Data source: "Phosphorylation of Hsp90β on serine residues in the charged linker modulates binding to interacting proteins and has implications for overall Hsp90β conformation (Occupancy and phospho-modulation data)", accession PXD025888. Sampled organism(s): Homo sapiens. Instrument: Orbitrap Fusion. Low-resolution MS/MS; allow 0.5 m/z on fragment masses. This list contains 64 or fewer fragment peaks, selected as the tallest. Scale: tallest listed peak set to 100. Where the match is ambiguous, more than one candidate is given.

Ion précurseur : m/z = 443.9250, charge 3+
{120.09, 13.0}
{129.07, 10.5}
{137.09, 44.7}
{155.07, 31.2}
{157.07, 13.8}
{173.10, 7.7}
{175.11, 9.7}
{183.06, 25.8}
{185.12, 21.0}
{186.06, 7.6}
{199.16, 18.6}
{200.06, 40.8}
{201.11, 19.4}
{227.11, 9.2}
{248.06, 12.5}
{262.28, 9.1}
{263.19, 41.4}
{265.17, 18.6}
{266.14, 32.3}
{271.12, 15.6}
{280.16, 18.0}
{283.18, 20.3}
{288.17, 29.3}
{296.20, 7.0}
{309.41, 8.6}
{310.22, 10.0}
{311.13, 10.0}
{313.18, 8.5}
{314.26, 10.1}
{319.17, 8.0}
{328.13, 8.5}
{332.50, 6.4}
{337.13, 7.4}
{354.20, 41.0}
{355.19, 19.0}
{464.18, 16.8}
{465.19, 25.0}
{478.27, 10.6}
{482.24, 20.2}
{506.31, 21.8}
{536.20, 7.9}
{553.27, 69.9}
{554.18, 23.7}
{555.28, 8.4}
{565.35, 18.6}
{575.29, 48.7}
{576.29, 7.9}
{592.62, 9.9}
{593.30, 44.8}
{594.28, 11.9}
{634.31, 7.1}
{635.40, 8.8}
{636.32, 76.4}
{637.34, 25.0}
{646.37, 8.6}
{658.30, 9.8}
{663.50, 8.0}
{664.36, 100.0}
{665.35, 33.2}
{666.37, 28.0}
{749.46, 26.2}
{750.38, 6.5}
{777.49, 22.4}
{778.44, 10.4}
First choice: LR[+10.0083]PESALAQAQK[+8.0142] - very strong, 99%
Elemental formula: C44[13C]12H98N12[15N]6O18; Bond coverage: 9 of 11; Protein: Mitochondrial import receptor subunit TOM70 (TOMM70, O94826); Neutral mass: 1328.753 Da; Stretches of unproven order: L1-R2, P3-E4
Peaks accounted for: 137.09 y1-H2O, 155.07 y1, 263.19 b2-NH3, 265.17 y2-H2O, 266.14 y2-NH3, 280.16 b2, 283.18 y2, 337.13 y3-NH3, 354.20 y3, 465.19 y4-NH3, 478.27 a4, 482.24 y4, 506.31 b4, 536.20 y5-NH3, 553.27 y5, 554.18 y5 iso1, 565.35 a5, 575.29 b5-H2O, 593.30 b5, 594.28 b5 iso1, 646.37 b6-H2O, 664.36 b6, 665.35 b6 iso1, 777.49 b7, 778.44 b7 iso1